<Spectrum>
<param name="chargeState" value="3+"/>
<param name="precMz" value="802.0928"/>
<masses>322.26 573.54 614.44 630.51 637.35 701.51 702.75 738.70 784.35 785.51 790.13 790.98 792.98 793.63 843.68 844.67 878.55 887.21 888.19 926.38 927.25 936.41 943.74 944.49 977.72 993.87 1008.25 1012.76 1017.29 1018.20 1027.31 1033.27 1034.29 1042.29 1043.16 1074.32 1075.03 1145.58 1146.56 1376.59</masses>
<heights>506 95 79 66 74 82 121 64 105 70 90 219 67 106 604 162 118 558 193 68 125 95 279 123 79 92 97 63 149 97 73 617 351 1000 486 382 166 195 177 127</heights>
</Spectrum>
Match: EKNFLSPITTKPWGSAIPDFR
Confidence in the match: high, 99%
Modifications: none; Chemical formula: C112H170N28O31; Monoisotopic mass: 2403.2587 Da; Intensity explained: 63%; Bond coverage: 10 of 20
Peak assignments:
- y2, 322.26
- y10, 1145.58
- y10(2+), 573.54
- y11(2+), 637.35
- y13(2+), 738.70
- y15(2+), 843.68
- y16(2+), 887.21
- y17(2+), 943.74
- y18(2+), 1017.29
- y19(2+), 1074.32
- b17(2+), 936.41
- b19(2+), 1042.29
- y18-18(2+), 1008.25
- b5-18, 614.44
- b17-18(2+), 927.25
- b19-18(2+), 1033.27
- b6-18 or y6-17, 701.51
- y10+i, 1146.56

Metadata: The study covers Bathymodiolus thermophilus and Bathymodiolus azoricus. Experimental condition: material: gill tissue. Peptides were generated by digestion with trypsin. Fragments were measured at unit resolution, so match them within 0.5 m/z.